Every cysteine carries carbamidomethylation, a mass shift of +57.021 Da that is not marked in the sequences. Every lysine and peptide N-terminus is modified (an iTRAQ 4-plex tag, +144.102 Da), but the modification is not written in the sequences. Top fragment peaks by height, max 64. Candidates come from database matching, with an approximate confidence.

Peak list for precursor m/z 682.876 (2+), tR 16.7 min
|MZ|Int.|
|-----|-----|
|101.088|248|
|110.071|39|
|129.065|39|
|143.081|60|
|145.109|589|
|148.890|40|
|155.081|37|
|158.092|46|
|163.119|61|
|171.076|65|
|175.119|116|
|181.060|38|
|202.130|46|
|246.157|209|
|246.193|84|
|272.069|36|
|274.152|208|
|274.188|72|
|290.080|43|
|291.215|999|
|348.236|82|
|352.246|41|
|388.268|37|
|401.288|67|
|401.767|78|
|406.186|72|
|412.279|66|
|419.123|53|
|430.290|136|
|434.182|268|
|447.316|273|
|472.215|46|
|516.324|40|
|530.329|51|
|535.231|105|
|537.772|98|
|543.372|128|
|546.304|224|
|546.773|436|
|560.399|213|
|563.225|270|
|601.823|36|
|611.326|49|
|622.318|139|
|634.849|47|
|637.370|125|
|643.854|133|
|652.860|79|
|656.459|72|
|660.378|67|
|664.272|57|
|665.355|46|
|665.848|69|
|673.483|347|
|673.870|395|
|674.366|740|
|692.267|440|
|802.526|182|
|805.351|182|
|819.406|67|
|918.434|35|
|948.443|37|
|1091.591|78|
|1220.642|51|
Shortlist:
  ECEEIIRK 99%
Mods: only the fixed ones; Formula: C52[13C]6H101N15[15N]2O18S; Cleavages seen: 7 of 7; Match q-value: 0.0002
Annotated peaks: {"291.215": "y1", "674.366": "prec-NH3²⁺", "145.109": "cleaved tag", "692.267": "b4", "673.870": "prec-H2O²⁺", "673.483": "y4", "447.316": "y2", "563.225": "b3", "434.182": "b2", "546.304": "y7²⁺", "560.399": "y3", "246.157": "a1", "274.152": "b1", "805.351": "b5", "802.526": "y5", "430.290": "y2-NH3", "543.372": "y3-NH3", "535.231": "a3", "537.772": "b7²⁺", "1091.591": "y7", "401.767": "y5²⁺", "656.459": "y4-NH3", "406.186": "a2", "274.188": "y1-NH3", "664.272": "a4", "419.123": "internal CEE", "290.080": "internal CE", "272.069": "internal CE-H2O", "918.434": "b6"}

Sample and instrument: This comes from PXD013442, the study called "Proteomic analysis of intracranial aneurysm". This sample is of Homo sapiens origin. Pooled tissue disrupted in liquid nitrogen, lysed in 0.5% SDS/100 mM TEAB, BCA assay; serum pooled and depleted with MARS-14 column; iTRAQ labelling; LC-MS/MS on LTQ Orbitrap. Experimental condition: material: brain vessel tissue; groups in itraq mix: control and three intracranial aneurysm subgroups (pooled). Digestion of the proteins employed trypsin. Fragmentation was carried out by HCD, with LTQ Orbitrap as the instrument.